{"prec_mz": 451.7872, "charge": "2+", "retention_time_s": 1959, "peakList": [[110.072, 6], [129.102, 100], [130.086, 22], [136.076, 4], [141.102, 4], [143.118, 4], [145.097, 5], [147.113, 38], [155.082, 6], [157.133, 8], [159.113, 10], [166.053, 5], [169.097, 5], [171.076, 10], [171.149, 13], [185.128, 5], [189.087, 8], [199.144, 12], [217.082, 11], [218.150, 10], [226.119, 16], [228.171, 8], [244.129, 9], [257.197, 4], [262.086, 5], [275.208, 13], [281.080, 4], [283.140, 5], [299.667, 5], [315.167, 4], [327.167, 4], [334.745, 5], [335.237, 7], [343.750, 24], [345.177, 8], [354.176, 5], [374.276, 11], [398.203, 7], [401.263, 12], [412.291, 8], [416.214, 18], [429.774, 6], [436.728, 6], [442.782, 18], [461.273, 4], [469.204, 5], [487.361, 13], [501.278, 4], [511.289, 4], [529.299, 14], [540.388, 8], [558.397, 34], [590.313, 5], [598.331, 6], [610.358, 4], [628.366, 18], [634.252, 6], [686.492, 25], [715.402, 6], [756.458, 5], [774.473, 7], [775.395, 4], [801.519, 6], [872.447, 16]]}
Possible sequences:
1) TDKAIVKK [99%]
Calculated monoisotopic mass: 901.5597 Da; Cleavages seen: 7 of 7; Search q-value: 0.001; From protein: Phospholipase A and acyltransferase 3 (PLAAT3, P53816); Order not shown by the fragments: none
Marked peaks:
129.102 y1-18
147.113 y1
558.397 y5
686.492 y6
343.750 y6^2
130.086 y1-17
628.366 b6
416.214 b4
442.782 precursor-18^2
529.299 b5
275.208 y2
487.361 y4
401.263 y7^2
374.276 y3
217.082 b2
244.129 internal DK
189.087 a2
345.177 b3
157.133 internal AI-28
412.291 internal KAIV
228.171 internal VK
398.203 b4-18
335.237 y6-17^2
801.519 y7
756.458 b7
185.128 internal AI
257.197 y2-18
511.289 b5-18
315.167 internal DKA
327.167 b3-18
610.358 b6-18

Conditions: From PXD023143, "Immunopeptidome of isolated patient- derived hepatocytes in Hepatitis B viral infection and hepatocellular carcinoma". Sampled organism(s): Homo sapiens. Sample conditions: extract: HLA-I bound peptides (immunoprecipitation). Enzyme: none (no digestion step). Fragment spectra were generated by HCD and measured on Orbitrap Fusion Lumos.